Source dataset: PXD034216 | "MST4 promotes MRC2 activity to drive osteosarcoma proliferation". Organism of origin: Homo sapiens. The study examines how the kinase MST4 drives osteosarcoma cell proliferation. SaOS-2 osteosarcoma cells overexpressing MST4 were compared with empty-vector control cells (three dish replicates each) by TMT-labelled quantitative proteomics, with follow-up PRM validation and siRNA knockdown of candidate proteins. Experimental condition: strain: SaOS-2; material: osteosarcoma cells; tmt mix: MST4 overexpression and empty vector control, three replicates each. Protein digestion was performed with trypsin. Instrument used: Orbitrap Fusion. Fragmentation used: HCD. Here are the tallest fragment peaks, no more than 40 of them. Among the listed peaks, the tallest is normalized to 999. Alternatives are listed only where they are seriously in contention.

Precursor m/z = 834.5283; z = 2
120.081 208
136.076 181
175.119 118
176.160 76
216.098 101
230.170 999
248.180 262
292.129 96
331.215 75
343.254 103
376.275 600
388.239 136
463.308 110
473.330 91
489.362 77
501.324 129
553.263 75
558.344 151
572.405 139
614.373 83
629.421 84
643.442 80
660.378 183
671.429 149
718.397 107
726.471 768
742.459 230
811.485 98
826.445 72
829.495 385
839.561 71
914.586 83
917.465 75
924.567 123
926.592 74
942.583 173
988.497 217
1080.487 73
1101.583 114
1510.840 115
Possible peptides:
  [+229.1629]-TGLGLASLPGPVK[+229.1629] [99%]
Formula: C71[13C]8H136N16[15N]2O20 | Monoisotopic mass: 1667.0387 Da | Explained intensity: 64% | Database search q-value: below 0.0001 | Protein: SURP and G-patch domain-containing protein 1 (SUGP1, Q8IWZ8) | Residues: 132-144 | Neutral mass: 1667.042 Da | Order not fixed by the main ion series: P11-V12
Labelled peaks:
230.17	cleaved tag
726.47	y5
376.28	y1
829.50	b7
742.46	b6
942.58	b8
558.34	b4
671.43	b5
572.41	y3
388.24	b2
501.32	b3
924.57	b8-H2O
811.49	b7-H2O
473.33	a3
629.42	y4
914.59	a8
331.22	b1
926.59	y7
839.56	y6